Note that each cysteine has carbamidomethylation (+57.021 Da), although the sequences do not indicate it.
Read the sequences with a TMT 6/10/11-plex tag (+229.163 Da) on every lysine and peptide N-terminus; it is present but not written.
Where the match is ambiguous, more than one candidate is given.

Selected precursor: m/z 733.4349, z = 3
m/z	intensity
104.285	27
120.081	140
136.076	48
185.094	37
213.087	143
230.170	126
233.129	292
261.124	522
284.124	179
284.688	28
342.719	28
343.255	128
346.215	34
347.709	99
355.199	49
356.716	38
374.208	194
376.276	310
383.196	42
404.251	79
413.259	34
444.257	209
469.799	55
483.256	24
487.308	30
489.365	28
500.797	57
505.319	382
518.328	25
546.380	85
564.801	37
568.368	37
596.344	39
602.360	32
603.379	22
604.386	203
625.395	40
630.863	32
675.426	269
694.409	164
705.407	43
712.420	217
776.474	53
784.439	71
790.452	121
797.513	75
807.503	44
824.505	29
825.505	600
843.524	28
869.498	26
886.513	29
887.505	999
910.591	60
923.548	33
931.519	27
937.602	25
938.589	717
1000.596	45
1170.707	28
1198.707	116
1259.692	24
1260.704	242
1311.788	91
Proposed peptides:
  LPQGSLIPYLPDAVEK, probability 0.99
Elemental formula: C97[13C]8H170N20[15N]2O28; Matched intensity: 84%; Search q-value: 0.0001; Neutral mass: 2197.283 Da
Marked peaks: {"immonium Y": 136.076, "PD-CO internal": 185.094, "PD internal": 213.087, "whole tag": 230.170, "PY-CO internal": 233.129, "PY internal": 261.124, "PDA internal": 284.124, "b1": 343.255, "IPY internal": 374.208, "y1": 376.276, "PDAV internal": 383.196, "y6^2": 444.257, "PQGSL internal": 483.256, "y2-H2O": 487.308, "y7^2": 500.797, "y2": 505.319, "b3": 568.368, "PQGSLI internal": 596.344, "y3": 604.386, "y9^2": 630.863, "y4": 675.426, "b5-H2O": 694.409, "b5": 712.420, "y5": 790.452, "a6": 797.513, "b6": 825.505, "y6-H2O": 869.498, "y6": 887.505, "a7": 910.591, "b7": 938.589, "y7": 1000.596, "a9": 1170.707, "b9": 1198.707, "y9": 1260.704, "b10": 1311.788}

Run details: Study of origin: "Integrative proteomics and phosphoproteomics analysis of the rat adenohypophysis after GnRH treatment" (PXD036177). Species: Rattus norvegicus. The sample: material: adenohypophysis; multiplexed conditions: negative control and GnRH (gonadorelin) treated. Protease used: trypsin. Instrument: Q Exactive HF; fragmentation: HCD.